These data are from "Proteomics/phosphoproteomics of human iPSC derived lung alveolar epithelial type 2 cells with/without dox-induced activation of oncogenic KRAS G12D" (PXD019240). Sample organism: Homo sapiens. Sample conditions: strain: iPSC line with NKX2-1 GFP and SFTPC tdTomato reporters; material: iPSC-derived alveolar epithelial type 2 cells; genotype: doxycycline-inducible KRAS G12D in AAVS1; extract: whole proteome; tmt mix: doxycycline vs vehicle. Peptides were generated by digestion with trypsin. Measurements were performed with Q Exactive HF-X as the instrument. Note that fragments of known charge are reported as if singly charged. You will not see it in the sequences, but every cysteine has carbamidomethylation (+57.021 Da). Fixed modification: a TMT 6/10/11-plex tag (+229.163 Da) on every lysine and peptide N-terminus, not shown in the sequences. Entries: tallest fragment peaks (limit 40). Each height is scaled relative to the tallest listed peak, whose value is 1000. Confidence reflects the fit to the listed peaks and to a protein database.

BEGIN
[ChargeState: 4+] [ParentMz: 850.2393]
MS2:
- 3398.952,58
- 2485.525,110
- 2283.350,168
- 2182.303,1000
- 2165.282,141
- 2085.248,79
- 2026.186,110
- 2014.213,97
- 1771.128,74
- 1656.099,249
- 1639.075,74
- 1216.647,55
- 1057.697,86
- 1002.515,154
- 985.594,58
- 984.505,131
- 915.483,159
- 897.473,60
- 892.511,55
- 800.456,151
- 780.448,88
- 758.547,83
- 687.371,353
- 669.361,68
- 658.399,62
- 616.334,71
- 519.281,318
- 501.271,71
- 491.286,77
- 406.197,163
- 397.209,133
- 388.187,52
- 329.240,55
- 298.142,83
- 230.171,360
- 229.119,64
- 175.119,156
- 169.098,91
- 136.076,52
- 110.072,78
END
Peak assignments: no ion series assigned
Proposed sequence: no reliable match
Measured neutral mass: 3396.928 Da